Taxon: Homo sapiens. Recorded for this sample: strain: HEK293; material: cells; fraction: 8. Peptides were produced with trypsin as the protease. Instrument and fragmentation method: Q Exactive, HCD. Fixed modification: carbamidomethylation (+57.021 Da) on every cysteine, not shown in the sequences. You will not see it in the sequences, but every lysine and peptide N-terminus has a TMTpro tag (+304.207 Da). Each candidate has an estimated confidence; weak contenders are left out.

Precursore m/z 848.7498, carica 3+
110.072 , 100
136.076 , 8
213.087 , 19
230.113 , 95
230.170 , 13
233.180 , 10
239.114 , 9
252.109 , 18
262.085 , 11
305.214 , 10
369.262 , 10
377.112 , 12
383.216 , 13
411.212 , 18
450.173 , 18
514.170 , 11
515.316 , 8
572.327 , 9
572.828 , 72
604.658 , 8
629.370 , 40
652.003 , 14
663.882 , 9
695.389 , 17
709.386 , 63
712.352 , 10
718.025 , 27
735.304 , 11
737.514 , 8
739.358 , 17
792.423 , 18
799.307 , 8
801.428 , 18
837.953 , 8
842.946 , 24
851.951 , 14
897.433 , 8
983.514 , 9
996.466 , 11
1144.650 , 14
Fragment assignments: y2 (230.113) | b1 (737.514) | b1^2+ (369.262) | b3^2+ (515.316) | b4 (1144.650) | b4^2+ (572.828) | b5^2+ (629.370) | b6^2+ (709.386) | b8^2+ (801.428) | b9^2+ (851.951) | y2-NH3 (213.087) | b8-H2O^2+ (792.423) | b9-H2O^2+ (842.946) | int(TH) (239.114) | int(HN) (252.109) | int(NM[+15.9949]) (262.085) | int(NM[+15.9949]D) (377.112) | int(HNM[+15.9949]D) (514.170) | imm. H (110.072) | imm. Y (136.076) | whole tag (305.214)
Proposed sequence: KYEDICPSTHNM[+15.9949]DVPN (99%)
Modifications: oxidation on M12
Molecular formula: C96[13C]14H172N24[15N]4O36S2
Calculated monoisotopic mass: 2543.2282 Da
Error: -0.2 ppm
Cleavages seen: 8 of 15
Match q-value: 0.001
Measured neutral mass: 2543.228 Da
Order not shown by the fragments: Y2-E3, P7-S8, H10-V14, P15-N16